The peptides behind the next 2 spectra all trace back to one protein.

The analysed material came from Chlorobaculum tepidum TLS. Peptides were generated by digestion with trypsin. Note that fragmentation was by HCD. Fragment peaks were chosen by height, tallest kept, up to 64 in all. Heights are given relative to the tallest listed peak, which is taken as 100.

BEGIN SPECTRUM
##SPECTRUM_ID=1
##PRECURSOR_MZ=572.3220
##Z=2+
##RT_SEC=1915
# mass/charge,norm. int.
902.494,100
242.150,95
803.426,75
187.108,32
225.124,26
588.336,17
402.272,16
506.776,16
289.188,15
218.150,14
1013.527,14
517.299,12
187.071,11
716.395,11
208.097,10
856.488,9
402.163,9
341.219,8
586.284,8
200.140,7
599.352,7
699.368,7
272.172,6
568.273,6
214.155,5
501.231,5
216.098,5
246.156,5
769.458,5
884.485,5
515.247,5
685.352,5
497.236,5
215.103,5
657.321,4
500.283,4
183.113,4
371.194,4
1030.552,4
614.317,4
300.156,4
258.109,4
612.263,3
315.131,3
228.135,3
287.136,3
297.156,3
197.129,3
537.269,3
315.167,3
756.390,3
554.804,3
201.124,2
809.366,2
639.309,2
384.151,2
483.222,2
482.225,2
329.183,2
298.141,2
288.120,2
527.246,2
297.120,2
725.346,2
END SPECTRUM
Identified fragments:
218.150	y2 +AK
289.188	y3 +A
402.272	y4 +L
517.299	y5 +D
588.336	y6 +A
716.395	y7 +Q
803.426	y8 +S
902.494	y9 +V
1030.552	y10 +Q
242.150	b2 +LQ
341.219	b3 +V
200.140	y2-H2O
201.124	y2-NH3
699.368	y7-NH3
884.485	y9-H2O
1013.527	y10-NH3
506.776	y10-H2O++
225.124	b2-NH3
725.346	b7-NH3
214.155	a2
187.071	int AD
187.108	int VS
216.098	int SQ
228.135	int QV
287.136	int SQA
297.156	int QVS-H2O
300.156	int ADL
315.131	int QAD
315.167	int QVS
371.194	int ADLA
402.163	int SQAD
Best match: LQVSQADLAAK, confident
Another precursor seems to contribute: TGESGLVVEPR [z=2] - y2 272.172, b3 288.120, y4 500.283, y5 599.352, y7 769.458, y8 856.488

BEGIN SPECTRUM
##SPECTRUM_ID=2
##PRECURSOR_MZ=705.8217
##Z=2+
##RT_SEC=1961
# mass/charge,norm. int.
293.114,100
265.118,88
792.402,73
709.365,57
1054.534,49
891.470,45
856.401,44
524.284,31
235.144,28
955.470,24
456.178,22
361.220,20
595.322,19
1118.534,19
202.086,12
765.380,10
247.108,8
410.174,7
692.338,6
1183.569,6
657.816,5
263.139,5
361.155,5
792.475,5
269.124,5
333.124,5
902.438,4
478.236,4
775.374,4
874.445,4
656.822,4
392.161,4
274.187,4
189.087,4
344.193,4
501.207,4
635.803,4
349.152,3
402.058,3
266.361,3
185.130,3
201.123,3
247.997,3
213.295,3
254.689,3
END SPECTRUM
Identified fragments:
274.187	y2 +VR
361.220	y3 +S
524.284	y4 +Y
595.322	y5 +A
709.365	y6 +N
856.401	y7 +M(ox)
955.470	y8 +V
478.236	y8++
1118.534	y9 +Y
293.114	b2 +YE
456.178	b3 +Y
344.193	y3-NH3
692.338	y6-NH3
792.402	y7-CH4SO
891.470	y8-CH4SO
1054.534	y9-CH4SO
265.118	a2
235.144	int YV-CO
263.139	int YV
333.124	int M(ox)NA
349.152	int NAY
361.155	int VM(ox)N
410.174	int YVM(ox)
Best match: YEYVM(ox)NAYSVR, confident

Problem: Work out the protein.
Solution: Outer membrane protein, putative (CT0107, Q8KG61).

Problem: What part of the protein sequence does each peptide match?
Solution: LQVSQADLAAK (364-374), YEYVMNAYSVR (409-419).

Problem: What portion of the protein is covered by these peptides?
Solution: The peptides include 22 of the 428 residues of the protein (5%).